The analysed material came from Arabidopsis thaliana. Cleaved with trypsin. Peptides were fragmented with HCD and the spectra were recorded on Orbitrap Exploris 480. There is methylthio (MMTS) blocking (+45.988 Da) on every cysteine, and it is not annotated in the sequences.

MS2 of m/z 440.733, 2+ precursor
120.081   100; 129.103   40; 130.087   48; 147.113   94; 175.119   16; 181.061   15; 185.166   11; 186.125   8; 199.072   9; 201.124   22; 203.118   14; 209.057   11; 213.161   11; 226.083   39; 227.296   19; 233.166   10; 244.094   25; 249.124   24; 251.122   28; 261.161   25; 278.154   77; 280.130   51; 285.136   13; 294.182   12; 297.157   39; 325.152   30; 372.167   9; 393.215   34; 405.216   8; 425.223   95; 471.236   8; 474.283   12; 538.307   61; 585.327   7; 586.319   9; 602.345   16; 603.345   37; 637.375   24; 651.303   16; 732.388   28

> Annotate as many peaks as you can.
y1 +K = 147.113 | y2 +M = 278.154 | y3 +F = 425.223 | y4 +L = 538.307 | y5 +V = 637.375 | b2 +EN = 244.094 | y1-H2O = 129.103 | y1-NH3 = 130.087 | b2-H2O = 226.083 | b3-H2O = 325.152 | VL-CO internal = 185.166 | VL internal = 213.161 | LF-CO internal = 233.166 | LF internal = 261.161 | F immonium = 120.081

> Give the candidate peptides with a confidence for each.
ENVLFMK
Est. probability: 0.99